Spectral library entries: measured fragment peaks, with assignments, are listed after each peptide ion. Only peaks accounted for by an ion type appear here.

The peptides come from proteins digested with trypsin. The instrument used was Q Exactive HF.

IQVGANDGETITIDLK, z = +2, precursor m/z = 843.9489
129.1024 : 16 y1-H2O, 130.0867 : 7 y1-NH3, 147.1130 : 13 y1, 157.0973 : 5 int. VG, 187.1430 : 4 int. TI-CO, 197.1277 : 3 int. TI-H2O, 200.1395 : 8 int. QV-CO, 214.1552 : 6 a2
215.1380 : 3 int. TI, 225.1235 : 23 b2-NH3, 228.1345 : 8 int. QV, 242.1500 : 100 b2, 260.1973 : 20 y2, 285.1541 : 3 int. QVG, 313.2224 : 3 a3, 330.1658 : 6 int. TID
341.2191 : 12 b3, 356.1924 : 3 int. QVGA, 358.1339 : 3 int. GAND, 375.2239 : 18 y3, 488.3081 : 9 y4, 589.3561 : 33 y5, 702.4402 : 9 y6, 803.4895 : 17 y7
932.5333 : 7 y8, 989.5530 : 31 y9, 1104.5809 : 16 y10, 1201.5962 : 3 y11-NH3, 1218.6229 : 22 y11, 1289.6611 : 10 y12, 1346.6816 : 41 y13, 1427.7063 : 3 b14
1445.7499 : 32 y14
Confidence: confident, 99%

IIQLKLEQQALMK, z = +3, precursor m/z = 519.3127
129.1025 : 100 y1-H2O, 130.0866 : 23 y1-NH3, 147.1135 : 41 y1, 199.1803 : 95 a2, 227.1758 : 19 b2, 278.1537 : 29 y2, 391.2370 : 9 y3, 462.2760 : 15 y4
847.4364 : 25 y7, 960.5146 : 28 y8, 1088.6146 : 17 y9
Confidence: confident, 99%